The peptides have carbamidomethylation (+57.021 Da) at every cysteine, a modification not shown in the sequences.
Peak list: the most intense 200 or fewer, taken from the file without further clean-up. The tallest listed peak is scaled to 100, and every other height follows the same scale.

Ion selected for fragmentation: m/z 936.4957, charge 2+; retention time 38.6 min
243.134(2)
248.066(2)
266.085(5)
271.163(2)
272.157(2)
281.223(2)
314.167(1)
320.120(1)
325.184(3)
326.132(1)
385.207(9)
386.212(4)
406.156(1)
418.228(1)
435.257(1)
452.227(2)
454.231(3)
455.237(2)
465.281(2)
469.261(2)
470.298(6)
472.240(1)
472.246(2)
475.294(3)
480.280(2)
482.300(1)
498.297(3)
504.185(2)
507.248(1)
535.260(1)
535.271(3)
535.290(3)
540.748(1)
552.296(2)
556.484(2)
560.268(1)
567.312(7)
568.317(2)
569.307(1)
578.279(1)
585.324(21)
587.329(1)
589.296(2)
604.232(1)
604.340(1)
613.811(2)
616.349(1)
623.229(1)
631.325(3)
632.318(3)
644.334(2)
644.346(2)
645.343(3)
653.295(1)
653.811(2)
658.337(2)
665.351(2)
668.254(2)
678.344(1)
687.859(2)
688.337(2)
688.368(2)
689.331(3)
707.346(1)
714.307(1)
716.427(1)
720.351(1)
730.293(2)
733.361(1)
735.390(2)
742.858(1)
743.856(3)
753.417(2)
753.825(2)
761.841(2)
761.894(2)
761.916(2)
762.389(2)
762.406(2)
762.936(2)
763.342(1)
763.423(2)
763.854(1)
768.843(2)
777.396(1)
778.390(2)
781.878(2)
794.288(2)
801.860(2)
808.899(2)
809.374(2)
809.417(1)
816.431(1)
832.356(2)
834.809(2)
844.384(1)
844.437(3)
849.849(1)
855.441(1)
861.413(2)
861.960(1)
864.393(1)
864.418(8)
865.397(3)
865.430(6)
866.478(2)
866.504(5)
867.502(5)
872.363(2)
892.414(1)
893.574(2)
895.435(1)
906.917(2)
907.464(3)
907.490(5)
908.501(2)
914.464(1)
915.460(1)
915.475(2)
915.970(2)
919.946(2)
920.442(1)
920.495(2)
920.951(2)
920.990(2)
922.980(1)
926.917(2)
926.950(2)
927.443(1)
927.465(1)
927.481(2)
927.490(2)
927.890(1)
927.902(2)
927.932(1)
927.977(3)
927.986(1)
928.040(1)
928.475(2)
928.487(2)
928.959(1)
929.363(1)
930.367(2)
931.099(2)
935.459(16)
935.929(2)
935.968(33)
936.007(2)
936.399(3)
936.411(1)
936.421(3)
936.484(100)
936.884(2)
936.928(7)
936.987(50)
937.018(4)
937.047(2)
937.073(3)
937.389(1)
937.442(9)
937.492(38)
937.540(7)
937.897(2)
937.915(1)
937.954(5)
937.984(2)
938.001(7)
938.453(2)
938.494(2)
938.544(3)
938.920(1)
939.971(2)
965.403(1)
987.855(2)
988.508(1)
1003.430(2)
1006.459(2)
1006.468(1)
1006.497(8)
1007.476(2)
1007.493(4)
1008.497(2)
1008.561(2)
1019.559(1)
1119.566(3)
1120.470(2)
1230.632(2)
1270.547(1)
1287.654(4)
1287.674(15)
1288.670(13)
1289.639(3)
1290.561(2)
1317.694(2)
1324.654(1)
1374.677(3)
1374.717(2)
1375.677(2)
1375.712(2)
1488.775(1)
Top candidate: IAAELSPALAASNQTATSR (prob. 0.90)
Elemental formula: C78H134N24O29 | Calculated monoisotopic mass: 1870.9749 Da | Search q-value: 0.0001 | From protein: Uncharacterized protein (NEF87_001340, A0ABY6HNH3) | Residues: 147-165 | Order not fixed by the main ion series: I1-A2, A3-E4, P7-A8, N13-Q14, T15-R19
Peak assignments:
- 585.324: b6
- 1287.674: y13
- 1288.670: y13+i
- 385.207: b4
- 1006.497: y10
- 864.418: y8
- 567.312: b6-H2O
- 470.298: a5
- 867.502: b9+i
- 866.504: b9
- 386.212: b4+i
- 1007.493: y10+i
- 1374.677: y14
- 645.343: y6-H2O
- 535.290: y5
- 1119.566: y11
- 844.437: y17^2
- 927.977: precursor-NH3^2
- 498.297: b5
- 753.417: b8
- 480.280: b5-H2O
- 928.475: precursor-NH3^2+i
- 644.334: y13^2
- 568.317: b6-H2O+i
- 1375.677: y14+i
- 1008.561: b11
- 735.390: b8-H2O
- 687.859: y14^2
- 1008.497: y10+2i
- 927.490: precursor-H2O^2
- 777.396: y7

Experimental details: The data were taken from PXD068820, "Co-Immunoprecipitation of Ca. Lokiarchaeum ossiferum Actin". organism=Candidatus Lokiarchaeum ossiferum. Recorded for this sample: material: formaldehyde-crosslinked cell lysate; treatment: anti-Lokiactin antibody pull-down; extract: immunoprecipitation, on-bead digest. Proteins were proteolysed with trypsin. The instrument in this experiment was timsTOF HT.